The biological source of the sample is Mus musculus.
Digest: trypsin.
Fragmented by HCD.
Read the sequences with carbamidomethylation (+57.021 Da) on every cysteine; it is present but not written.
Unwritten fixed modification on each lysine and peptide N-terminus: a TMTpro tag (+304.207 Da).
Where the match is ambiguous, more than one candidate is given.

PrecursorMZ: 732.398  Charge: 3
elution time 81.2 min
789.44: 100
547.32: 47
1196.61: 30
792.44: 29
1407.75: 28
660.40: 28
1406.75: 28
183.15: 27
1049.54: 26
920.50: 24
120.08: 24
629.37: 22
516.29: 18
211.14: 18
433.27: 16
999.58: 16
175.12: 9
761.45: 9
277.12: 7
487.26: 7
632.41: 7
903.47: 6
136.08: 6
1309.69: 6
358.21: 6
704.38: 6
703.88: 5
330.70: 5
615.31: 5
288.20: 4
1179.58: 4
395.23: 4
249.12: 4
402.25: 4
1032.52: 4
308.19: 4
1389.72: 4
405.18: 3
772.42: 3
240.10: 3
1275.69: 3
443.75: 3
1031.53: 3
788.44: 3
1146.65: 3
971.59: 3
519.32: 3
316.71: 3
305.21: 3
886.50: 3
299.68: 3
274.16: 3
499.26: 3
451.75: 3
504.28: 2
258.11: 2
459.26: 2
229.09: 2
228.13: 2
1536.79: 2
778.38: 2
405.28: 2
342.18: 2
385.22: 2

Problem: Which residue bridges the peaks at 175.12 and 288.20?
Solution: The gap amounts to 113.08; the matching residue is leucine or isoleucine (L/I) at residue mass 113.08.

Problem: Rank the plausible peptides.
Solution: QNLEPLFEQYINNLR
Probability: 99%
Alternatives: none

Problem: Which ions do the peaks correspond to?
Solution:
m/z 120.08: F immonium
m/z 136.08: Y immonium
m/z 175.12: y1
m/z 183.15: int. PL-28
m/z 211.14: int. PL
m/z 228.13: int. NL
m/z 229.09: int. NN
m/z 240.10: int. EQ-18
m/z 249.12: int. FE-28
m/z 258.11: int. EQ
m/z 277.12: int. FE
m/z 288.20: y2
m/z 305.21: whole tag
m/z 342.18: int. INN
m/z 358.21: int. PLF
m/z 385.22: y3-17
m/z 402.25: y3
m/z 405.18: int. FEQ
m/z 405.28: a1
m/z 433.27: b1
m/z 487.26: int. EPLF
m/z 499.26: y4-17
m/z 516.29: y4
m/z 519.32: a2
m/z 547.32: b2
m/z 615.31: int. PLFEQ
m/z 629.37: y5
m/z 632.41: a3
m/z 660.40: b3
m/z 703.88: y11^2
m/z 704.38: y11^2 iso1
m/z 761.45: a4
m/z 772.42: b4-17
m/z 778.38: int. PLFEQY
m/z 789.44: b4
m/z 792.44: y6
m/z 886.50: b5
m/z 903.47: y7-17
m/z 920.50: y7
m/z 971.59: a6
m/z 999.58: b6
m/z 1031.53: y8-18
m/z 1032.52: y8-17
m/z 1049.54: y8
m/z 1146.65: b7
m/z 1179.58: y9-17
m/z 1196.61: y9
m/z 1275.69: b8
m/z 1309.69: y10
m/z 1389.72: y11-17
m/z 1406.75: y11
m/z 1407.75: y11 iso1

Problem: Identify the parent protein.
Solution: Keratin, type II cytoskeletal 5 (KRT5, P13647, Homo sapiens), residues 213 to 227; the same sequence is also encoded elsewhere (other genes: 2).

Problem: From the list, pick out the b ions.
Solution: b1, b2, b3, b4, b5, b6, b7 and b8.

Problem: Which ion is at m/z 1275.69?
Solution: The ion observed at m/z 1275.69 is b8. It represents the first 8 residues (QNLEPLFE), charge 1+.